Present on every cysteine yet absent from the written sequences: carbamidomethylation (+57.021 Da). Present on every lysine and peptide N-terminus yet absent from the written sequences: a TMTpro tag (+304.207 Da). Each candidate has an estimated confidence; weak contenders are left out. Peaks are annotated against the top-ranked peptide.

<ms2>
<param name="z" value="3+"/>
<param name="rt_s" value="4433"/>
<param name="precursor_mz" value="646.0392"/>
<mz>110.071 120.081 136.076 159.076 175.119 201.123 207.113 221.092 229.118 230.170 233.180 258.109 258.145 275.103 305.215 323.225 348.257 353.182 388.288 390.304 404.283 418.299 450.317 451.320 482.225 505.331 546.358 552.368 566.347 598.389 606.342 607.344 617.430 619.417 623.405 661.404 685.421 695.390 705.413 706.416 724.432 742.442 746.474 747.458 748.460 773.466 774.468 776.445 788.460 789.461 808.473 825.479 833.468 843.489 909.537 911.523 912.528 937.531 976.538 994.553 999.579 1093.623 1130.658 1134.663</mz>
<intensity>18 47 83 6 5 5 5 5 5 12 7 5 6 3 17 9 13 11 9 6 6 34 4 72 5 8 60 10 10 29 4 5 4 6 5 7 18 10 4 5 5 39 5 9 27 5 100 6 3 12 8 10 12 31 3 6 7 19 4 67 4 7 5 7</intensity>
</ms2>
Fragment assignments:
m/z 451.320: y_1 +K
m/z 598.389: y_2 +F
m/z 685.421: y_3 +S
m/z 742.442: y_4 +G
m/z 843.489: y_5 +T
m/z 999.579: y_7 +GV
m/z 418.299: b_1 +I
m/z 546.358: b_2 +Q
m/z 774.468: b_4 +VE
m/z 937.531: b_5 +Y
m/z 994.553: b_6 +G
m/z 1093.623: b_7 +V
m/z 724.432: y_4-H2O
m/z 825.479: y_5-H2O
m/z 976.538: b_6-H2O
m/z 390.304: a_1
m/z 617.430: a_3
m/z 746.474: a_4
m/z 909.537: a_5
m/z 159.076: TG internal
m/z 201.123: VT internal
m/z 221.092: YG internal
m/z 229.118: VE internal
m/z 258.145: GVT internal
m/z 120.081: immonium F
m/z 136.076: immonium Y
m/z 305.215: whole tag
Proposed sequence: IQVEYGVTGSFK (confidence 99%)
PTMs: only the fixed ones; Formula: C77[13C]14H144N16[15N]4O25; Calculated mass: 1935.0963 Da; Error: -0.3 ppm; Intensity explained: 70%; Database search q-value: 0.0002; Protein: Phosphatidylinositol 4-phosphate 3-kinase C2 domain-containing subunit alpha (Pik3c2a, D3ZTF6); Taxon: Rattus norvegicus; Neutral mass: 1935.096 Da; Order not shown by the fragments: V3-E4

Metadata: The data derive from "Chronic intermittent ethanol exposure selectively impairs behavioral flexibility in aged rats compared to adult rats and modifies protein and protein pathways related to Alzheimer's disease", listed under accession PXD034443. The sample material stems from Rattus norvegicus. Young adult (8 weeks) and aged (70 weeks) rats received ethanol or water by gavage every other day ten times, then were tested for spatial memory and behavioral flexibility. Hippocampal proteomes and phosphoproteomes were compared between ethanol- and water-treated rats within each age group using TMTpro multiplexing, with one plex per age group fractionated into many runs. Conditions of this sample: material: hippocampus; time: aged (70 weeks old at start); tmt mix: ethanol gavage and water gavage rats; fraction: 10. The protein sample was treated with trypsin for digestion. Instrument: Q Exactive HF.